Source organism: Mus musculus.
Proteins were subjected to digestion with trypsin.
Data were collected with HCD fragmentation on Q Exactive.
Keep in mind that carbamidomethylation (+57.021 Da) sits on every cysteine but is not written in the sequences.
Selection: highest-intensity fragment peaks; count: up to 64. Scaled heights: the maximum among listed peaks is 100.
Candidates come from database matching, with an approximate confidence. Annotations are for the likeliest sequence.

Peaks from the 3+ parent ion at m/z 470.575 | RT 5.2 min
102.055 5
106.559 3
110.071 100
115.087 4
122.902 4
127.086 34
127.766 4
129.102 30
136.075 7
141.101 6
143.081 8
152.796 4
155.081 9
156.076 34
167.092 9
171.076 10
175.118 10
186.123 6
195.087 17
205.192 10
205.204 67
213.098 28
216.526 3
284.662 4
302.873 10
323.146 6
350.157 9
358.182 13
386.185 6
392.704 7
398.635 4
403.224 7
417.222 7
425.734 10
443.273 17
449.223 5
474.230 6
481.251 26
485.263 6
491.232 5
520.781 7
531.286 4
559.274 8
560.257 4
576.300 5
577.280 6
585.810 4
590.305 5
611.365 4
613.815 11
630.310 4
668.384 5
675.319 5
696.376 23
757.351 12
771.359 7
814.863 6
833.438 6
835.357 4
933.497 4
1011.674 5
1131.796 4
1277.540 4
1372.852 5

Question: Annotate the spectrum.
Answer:
156.08,y1+
213.10,y2+
350.16,y3+
449.22,y4+
577.28,y5+
771.36,y7+
386.19,y7++
358.18,b4+
284.66,b6++
696.38,b8+
833.44,b9+
417.22,b9++
481.25,b10++
195.09,y2-H2O+
560.26,y5-NH3+
590.31,b12-H2O++
668.38,a8+
323.15,internal-GHQ
491.23,internal-PAGHQ
110.07,immonium H

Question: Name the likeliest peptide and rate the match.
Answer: RGGSLPAGHQVHGH [99%]

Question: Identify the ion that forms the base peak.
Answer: That's immonium H at m/z 110.071, in other words the immonium ion of histidine.

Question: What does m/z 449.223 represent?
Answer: The signal at m/z 449.223 corresponds to y4+, namely the last 4 residues (VHGH), charge 1+.

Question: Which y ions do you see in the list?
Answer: y1, y2, y3, y4, y5 and y7.

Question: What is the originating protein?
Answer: Basement membrane-specific heparan sulfate proteoglycan core protein (Hspg2, Q05793), residues 2185 to 2198.